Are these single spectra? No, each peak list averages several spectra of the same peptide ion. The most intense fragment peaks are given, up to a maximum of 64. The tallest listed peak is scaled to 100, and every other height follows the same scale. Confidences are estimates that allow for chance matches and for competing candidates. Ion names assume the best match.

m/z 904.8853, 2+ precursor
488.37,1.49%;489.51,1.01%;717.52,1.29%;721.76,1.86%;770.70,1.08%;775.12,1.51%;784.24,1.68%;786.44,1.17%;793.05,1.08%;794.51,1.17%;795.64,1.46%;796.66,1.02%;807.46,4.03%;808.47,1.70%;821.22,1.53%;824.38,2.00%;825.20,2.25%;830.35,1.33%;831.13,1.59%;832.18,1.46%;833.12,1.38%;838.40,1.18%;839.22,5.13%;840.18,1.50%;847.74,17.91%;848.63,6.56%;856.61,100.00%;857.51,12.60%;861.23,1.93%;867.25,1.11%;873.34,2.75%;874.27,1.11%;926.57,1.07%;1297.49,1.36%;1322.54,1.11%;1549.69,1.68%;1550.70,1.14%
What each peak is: 786.44 y_7-H3PO4
Potential peptides: {"VGINESGHMS(+79.97)NDNINK": "moderate", "VGINES(+79.97)GHMSNDNINK": "very weak"}
Positional isomers that this scan does not fully resolve.

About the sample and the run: The specimen is from Plasmodium falciparum. The data were collected using CID fragmentation. Fragment m/z values are accurate only to about 0.5.